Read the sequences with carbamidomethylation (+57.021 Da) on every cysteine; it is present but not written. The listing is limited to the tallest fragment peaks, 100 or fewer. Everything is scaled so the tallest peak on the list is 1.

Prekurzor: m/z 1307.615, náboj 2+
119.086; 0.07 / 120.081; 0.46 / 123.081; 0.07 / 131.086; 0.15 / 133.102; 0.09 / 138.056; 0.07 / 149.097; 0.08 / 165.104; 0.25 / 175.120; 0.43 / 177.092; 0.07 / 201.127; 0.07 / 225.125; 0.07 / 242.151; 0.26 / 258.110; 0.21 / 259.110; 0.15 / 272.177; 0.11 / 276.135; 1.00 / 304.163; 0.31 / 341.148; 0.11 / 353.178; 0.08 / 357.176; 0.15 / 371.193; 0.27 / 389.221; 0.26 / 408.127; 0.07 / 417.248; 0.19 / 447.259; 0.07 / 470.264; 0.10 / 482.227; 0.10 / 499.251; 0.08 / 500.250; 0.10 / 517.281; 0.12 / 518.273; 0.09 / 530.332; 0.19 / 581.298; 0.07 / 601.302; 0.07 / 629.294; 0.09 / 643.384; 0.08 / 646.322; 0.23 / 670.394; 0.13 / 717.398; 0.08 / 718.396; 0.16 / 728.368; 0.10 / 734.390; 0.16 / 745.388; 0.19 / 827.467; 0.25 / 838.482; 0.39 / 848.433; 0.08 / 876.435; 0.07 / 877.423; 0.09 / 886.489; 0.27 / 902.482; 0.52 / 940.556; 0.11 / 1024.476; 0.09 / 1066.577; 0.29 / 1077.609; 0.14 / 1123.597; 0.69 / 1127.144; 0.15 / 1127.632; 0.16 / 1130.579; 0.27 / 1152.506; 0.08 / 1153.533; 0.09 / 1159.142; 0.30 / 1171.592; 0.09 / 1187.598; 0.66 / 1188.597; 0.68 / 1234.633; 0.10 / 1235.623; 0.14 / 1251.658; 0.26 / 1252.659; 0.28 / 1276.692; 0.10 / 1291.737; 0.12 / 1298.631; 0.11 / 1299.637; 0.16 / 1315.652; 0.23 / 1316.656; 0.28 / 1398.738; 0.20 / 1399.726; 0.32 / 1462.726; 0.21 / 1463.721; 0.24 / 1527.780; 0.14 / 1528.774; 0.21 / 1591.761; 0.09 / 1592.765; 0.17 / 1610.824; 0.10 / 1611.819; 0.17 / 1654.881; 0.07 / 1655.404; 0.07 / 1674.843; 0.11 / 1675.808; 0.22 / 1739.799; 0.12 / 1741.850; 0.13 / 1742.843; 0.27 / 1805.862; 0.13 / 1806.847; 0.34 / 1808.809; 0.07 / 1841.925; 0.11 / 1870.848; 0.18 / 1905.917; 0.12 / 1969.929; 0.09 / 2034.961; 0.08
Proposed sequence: FQLQEVMM[+15.9949]EFQGPMPAGM[+15.9949]LIER (0.80); FQLQEVMM[+15.9949]EFQGPM[+15.9949]PAGMLIER (0.15)
Organism: Homo sapiens
Precursor neutral mass: 2613.215 Da
Peaks accounted for (best match): 120.081 is imm. F, 175.120 is y1, 259.110 is b2-NH3, 276.135 is b2, 304.163 is y2, 357.176 is int(QEV), 371.193 is int(LQE), 389.221 is b3, 408.127 is int(MM[+15.9949]E), 417.248 is y3, 470.264 is int(LQEV), 499.251 is int(QLQE), 500.250 is b4-NH3, 517.281 is b4, 530.332 is y4, 629.294 is b5-NH3, 646.322 is b5, 670.394 is y6-CH4SO, 717.398 is a6, 728.368 is b6-NH3, 734.390 is y6, 745.388 is b6, 838.482 is y8-CH4SO, 848.433 is a7, 876.435 is b7, 902.482 is y8, 1066.577 is y10-CH4SO, 1123.597 is y11-CH4SO, 1130.579 is y10, 1152.506 is b9, 1187.598 is y11, 1188.597 is y11 iso1, 1251.658 is y12-CH4SO, 1252.659 is y12-CH4SO iso1, 1315.652 is y12, 1316.656 is y12 iso1, 1462.726 is y13, 1463.721 is y13 iso1, 1527.780 is y14-CH4SO, 1528.774 is y14-CH4SO iso1, 1591.761 is y14

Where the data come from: The sample derives from Homo sapiens. Sample details: material: integrin adhesion complexes from keratinocytes; time: 72 h culture; extract: DTBP-crosslinked integrin adhesion complex isolation, in-gel trypsin digestion. Protein digestion was performed with trypsin. Mass spectrometer: Q Exactive HF.